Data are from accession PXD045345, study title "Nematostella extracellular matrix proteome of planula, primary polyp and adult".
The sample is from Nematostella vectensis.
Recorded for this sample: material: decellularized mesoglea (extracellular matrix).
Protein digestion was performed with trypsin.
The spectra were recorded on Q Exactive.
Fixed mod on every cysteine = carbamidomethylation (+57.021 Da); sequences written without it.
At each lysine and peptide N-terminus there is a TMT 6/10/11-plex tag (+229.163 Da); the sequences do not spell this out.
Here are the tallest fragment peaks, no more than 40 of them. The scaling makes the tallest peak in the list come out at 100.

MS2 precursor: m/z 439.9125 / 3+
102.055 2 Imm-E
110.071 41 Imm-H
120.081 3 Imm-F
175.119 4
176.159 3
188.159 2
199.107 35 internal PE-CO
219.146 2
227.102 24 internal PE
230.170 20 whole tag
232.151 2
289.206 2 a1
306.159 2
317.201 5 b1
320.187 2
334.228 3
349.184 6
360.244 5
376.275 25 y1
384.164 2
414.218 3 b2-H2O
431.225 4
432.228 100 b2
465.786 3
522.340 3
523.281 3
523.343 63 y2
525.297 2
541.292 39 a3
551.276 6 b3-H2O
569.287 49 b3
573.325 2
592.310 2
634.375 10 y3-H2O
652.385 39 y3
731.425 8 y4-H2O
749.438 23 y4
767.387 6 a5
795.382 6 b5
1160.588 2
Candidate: SDHPEFK
Est. probability: 0.99
Mods: only the fixed ones
Elemental formula: C54[13C]8H94N12[15N]2O17
Error: +2.0 ppm
Share of listed intensity explained: 90%
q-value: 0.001
Protein match: C2 domain-containing protein (NEMVEDRAFT_v1g50027, A7SHC4)
Location: 213-219
Measured neutral mass: 1316.716 Da
Residues whose order the peaks leave open: none